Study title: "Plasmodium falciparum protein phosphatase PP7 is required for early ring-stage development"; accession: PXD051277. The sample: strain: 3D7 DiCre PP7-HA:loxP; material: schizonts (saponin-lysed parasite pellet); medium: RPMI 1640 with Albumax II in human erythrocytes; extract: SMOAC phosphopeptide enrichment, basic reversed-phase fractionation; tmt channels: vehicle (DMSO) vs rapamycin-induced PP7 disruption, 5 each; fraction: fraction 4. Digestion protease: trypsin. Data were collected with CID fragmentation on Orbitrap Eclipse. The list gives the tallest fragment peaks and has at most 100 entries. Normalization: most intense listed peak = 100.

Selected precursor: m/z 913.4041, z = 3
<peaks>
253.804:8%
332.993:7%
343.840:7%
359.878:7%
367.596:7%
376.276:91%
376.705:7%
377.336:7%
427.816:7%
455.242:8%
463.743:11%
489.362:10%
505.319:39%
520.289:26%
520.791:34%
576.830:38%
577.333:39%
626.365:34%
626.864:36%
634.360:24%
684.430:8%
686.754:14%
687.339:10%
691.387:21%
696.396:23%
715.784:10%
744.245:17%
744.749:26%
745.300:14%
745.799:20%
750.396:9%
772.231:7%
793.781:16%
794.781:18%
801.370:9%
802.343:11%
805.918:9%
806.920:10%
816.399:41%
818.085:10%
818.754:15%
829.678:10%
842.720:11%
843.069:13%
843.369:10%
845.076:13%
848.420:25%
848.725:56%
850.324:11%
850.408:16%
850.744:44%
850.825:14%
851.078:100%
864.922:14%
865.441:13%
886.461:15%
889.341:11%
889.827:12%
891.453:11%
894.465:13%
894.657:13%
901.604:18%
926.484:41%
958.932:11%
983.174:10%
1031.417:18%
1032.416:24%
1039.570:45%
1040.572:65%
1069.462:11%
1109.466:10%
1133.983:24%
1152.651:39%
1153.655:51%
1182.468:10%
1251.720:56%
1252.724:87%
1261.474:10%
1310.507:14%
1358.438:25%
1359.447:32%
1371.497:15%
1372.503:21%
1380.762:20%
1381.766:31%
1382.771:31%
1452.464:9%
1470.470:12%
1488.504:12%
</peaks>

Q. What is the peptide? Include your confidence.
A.
1. [TMT6plex]-FYGVTEILVES[Phospho]C[Carbamidomethyl]S[Phospho]DDEEK[TMT6plex] - 0.99

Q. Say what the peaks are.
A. 376.276 y1, 505.319 y2, 634.360 y3, 696.396 b4, 744.245 y9^2, 744.749 y9^2 13C, 793.781 y10^2, 850.324 y11^2, 850.825 y11^2 13C, 926.484 b6, 1031.417 y6, 1039.570 b7, 1152.651 b8, 1153.655 b8 13C, 1251.720 b9, 1358.438 y8, 1359.447 y8 13C, 1380.762 b10, 1381.766 b10 13C, 1382.771 b10 13C2, 1470.470 y9-NH3